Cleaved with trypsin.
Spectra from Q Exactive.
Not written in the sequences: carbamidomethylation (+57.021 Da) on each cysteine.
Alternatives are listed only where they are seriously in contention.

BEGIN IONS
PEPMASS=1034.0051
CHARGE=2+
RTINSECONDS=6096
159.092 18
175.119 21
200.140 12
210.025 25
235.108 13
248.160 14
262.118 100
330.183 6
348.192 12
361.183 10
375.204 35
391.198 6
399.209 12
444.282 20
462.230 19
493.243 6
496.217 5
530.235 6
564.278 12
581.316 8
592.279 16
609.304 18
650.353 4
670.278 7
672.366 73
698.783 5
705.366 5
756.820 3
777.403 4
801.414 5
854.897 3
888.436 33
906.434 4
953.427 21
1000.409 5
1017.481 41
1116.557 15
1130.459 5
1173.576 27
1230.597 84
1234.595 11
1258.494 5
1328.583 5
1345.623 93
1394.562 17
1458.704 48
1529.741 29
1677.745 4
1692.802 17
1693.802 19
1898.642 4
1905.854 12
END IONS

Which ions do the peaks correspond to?
y1 at 175.119 | y3 at 361.183 | y4 at 462.230 | y6 at 672.366 | y7 at 801.414 | y8 at 888.436 | y9 at 1017.481 | y10 at 1116.557 | y11 at 1173.576 | y12 at 1230.597 | y13 at 1345.623 | y14 at 1458.704 | y15 at 1529.741 | y16 at 1692.802 | b2 at 262.118 | b3 at 375.204 | b5 at 609.304 | y13-NH3 at 1328.583 | b5-NH3 at 592.279 | b6-NH3 at 705.366 | int YA at 235.108 | int IYA at 348.192 | int NIY at 391.198 | y16 isotope at 1693.802

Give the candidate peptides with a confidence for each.
FNIYAIN(deam)GGVESEPLTGER [very high]

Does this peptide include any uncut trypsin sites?
None present.